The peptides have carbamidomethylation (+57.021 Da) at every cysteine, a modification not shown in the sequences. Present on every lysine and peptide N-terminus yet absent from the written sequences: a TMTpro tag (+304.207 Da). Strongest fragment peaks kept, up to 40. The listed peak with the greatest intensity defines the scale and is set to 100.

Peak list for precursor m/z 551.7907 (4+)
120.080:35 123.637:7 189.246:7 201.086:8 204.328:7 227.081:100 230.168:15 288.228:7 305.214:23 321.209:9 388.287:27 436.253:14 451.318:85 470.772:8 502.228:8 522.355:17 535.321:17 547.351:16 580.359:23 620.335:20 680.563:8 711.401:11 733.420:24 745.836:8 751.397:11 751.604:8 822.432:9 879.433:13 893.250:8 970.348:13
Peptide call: MVESAAEASEALMEK, high
PTMs: only the fixed ones; Formula: C81[13C]14H160N18[15N]4O32S2; Mass error: -1.1 ppm; Bonds covered: 7 of 14; Neutral mass: 2203.134 Da; Order taken from the database: E3-S4, A6-L12
Ions assigned: [(451.318, "y_1 +K"), (580.359, "y_2 +E"), (711.401, "y_3 +M"), (436.253, "b_1 +M"), (535.321, "b_2 +V"), (751.397, "b_4 +ES"), (822.432, "b_5 +A"), (305.214, "whole tag")]

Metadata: The protease here was trypsin. Measurements were performed with Orbitrap Exploris 480 as the instrument. Fragment peaks have been charge-reduced to 1+ wherever their charge could be determined.